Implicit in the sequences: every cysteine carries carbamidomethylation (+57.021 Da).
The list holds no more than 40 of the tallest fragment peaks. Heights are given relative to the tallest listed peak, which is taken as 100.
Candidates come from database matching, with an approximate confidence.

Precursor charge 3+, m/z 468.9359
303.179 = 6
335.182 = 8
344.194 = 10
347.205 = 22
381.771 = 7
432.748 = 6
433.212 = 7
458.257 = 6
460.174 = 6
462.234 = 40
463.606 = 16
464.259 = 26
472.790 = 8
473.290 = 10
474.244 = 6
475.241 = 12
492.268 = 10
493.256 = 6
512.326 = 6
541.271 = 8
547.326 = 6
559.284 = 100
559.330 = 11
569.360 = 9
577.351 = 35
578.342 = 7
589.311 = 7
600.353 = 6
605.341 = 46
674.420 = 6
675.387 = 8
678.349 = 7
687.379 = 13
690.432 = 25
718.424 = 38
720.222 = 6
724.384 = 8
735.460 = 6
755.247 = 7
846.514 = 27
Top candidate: RTFSIIKPDATR [probable, 90%]
Modified residues: none
Monoisotopic mass: 1403.7885 Da
Intensity explained: 64%
Cleavages seen: 5 of 11
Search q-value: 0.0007
Protein match: Nucleoside diphosphate kinase (ndk, B8GW43)
Taxon: Caulobacter vibrioides
Peptide ends: one end was not made by the enzyme
Order not fixed by the main ion series: R1-I5, A10-R12
Fragment ions:
| m/z | ion |
|---|---|
| 303.179 | b5(2+) |
| 335.182 | y6-H2O(2+) |
| 344.194 | y6(2+) |
| 347.205 | y3 |
| 462.234 | y4 |
| 474.244 | b4-H2O |
| 541.271 | y5-H2O |
| 559.284 | y5 |
| 577.351 | a5 |
| 605.341 | b5 |
| 687.379 | y6 |
| 690.432 | a6 |
| 718.424 | b6 |
| 846.514 | b7 |

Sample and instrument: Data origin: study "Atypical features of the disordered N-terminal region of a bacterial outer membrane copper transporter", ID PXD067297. Sample from Caulobacter vibrioides NA1000. The sample: strain: NA1000; medium: PYE. Enzyme: trypsin. The instrument in this experiment was timsTOF Pro.